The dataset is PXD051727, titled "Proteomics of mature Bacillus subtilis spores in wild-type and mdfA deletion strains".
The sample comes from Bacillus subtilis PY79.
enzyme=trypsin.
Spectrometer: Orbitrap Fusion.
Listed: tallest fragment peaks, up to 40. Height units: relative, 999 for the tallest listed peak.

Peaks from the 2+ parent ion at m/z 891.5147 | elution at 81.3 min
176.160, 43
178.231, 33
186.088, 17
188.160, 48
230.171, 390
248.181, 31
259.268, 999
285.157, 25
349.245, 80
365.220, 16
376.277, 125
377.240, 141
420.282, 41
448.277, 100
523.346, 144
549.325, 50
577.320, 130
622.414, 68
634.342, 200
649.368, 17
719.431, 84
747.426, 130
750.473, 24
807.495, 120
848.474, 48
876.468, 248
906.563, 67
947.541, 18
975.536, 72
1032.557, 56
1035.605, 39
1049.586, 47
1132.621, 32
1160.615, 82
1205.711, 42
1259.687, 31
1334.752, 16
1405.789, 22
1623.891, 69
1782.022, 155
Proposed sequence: (tmt)-FAEGIEVGQVFK(tmt)
Match probability: 99%
Calculated mass: 1781.0129 Da | Intensity explained: 68% | Bond coverage: 11 of 11 | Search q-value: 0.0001 | Source protein: Proline--tRNA ligase (proS, O31755) | Residues: 402-413 | Observed mass: 1781.015 Da
Ions assigned:
230.171	tag ion
876.468	b6
634.342	b4
1782.022	p
523.346	y2
377.240	b1
577.320	b3
747.426	b5
376.277	y1
807.495	y5
448.277	b2
719.431	a5
1160.615	b9
349.245	a1
975.536	b7
622.414	y3
906.563	y6
1032.557	b8
549.325	a3
848.474	a6
1205.711	y9
420.282	a2
1035.605	y7
1132.621	a9
1259.687	b10
285.157	int(VGQ)
750.473	y4
1405.789	y11
947.541	a7
186.088	int(GQ)
1334.752	y10